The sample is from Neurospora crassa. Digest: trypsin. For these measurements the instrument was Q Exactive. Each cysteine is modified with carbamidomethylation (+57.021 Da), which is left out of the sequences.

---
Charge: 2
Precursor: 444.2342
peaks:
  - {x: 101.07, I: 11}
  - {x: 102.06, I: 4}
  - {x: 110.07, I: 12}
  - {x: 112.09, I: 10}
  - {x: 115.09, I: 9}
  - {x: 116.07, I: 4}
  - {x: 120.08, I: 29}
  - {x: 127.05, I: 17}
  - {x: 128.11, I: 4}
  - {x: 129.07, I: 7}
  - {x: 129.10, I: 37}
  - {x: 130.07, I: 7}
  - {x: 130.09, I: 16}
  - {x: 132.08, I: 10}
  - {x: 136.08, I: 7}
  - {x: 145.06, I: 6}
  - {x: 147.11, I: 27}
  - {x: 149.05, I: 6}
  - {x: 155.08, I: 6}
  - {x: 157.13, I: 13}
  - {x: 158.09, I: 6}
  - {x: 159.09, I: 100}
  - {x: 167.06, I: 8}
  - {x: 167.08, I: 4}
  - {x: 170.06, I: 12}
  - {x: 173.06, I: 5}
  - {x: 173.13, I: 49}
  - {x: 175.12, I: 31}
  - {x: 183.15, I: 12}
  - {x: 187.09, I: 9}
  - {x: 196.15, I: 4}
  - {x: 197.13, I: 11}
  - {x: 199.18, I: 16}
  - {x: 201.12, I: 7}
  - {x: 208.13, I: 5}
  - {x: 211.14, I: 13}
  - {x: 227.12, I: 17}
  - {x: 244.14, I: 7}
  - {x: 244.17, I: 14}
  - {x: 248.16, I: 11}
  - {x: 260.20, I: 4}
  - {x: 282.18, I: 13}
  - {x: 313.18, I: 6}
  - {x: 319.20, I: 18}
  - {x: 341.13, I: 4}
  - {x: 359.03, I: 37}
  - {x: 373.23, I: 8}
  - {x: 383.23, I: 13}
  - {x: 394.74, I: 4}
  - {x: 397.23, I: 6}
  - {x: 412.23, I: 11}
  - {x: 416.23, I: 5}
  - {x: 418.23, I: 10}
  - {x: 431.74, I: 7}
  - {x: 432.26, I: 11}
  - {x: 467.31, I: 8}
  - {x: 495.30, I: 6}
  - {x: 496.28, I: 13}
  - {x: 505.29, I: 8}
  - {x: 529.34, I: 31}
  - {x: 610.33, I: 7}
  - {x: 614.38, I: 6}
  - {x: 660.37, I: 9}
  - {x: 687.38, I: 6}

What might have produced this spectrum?
* GDWPLATK (98%)

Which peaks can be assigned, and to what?
129.10,y1-H2O
130.09,y1-NH3
145.06,a2
147.11,y1
159.09,immonium W
173.06,b2
208.13,y4-NH3(2+)
248.16,y2
282.18,internal-PLA
319.20,y3
341.13,b3-H2O
383.23,internal-PLAT
397.23,internal-WPL
529.34,y5

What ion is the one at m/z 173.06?
At m/z 173.06 the ion is b2, which denotes the first 2 residues (GD), charge 1+.